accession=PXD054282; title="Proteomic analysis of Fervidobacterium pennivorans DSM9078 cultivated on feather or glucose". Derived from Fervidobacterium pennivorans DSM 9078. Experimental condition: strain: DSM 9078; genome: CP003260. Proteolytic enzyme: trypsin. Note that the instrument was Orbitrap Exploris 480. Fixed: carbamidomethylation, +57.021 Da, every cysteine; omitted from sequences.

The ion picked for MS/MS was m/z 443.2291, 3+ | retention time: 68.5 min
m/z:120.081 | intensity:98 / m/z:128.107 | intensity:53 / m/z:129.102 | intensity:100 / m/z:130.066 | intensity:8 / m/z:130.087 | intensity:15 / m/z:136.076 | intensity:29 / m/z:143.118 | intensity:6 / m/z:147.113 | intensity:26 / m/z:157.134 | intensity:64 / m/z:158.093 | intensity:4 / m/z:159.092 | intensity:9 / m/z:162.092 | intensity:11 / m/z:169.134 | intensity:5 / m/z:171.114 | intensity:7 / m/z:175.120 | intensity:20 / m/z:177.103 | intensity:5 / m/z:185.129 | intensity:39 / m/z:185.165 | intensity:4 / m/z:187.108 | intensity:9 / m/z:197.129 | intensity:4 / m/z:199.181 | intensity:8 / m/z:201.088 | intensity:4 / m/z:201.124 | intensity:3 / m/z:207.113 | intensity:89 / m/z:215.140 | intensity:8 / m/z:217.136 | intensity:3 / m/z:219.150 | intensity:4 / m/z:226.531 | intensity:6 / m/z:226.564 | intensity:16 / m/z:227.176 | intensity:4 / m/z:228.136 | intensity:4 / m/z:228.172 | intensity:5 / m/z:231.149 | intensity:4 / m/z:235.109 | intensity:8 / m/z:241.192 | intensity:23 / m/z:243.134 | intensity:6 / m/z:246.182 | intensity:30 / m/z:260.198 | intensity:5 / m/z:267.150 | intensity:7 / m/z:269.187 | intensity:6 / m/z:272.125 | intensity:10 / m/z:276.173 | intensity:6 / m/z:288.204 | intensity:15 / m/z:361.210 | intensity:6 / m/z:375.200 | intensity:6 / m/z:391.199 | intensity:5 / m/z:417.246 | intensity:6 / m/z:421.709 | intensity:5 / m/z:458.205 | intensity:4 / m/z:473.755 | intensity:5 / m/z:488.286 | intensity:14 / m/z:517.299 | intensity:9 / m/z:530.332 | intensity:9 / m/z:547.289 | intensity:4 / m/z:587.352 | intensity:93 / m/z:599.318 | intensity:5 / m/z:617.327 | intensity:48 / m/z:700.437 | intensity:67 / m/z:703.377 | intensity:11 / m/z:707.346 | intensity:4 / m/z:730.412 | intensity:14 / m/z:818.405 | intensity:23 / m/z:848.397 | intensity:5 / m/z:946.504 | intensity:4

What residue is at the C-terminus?
Lysine, K.

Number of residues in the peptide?
The peptide is 11 residues long.

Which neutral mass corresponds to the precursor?
1326.665 Da, obtained as 3 × (m/z − 1.00728).

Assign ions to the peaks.
129.102  y1-H2O
120.081  imm F
207.113  a2
246.182  y2
147.113  y1
818.405  y7
130.087  y1-NH3
703.377  y6
272.125  int GVD
517.299  y5
159.092  imm W
235.109  b2
361.210  y3
391.199  int FKD
473.755  y8++
228.172  y2-H2O
946.504  y8
547.289  y9++
458.205  int DWGV

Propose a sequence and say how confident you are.
SFFKDWGVDVK 0.99

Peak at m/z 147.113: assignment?
That's y1 at m/z 147.113, in other words the last residue (K), charge 1+.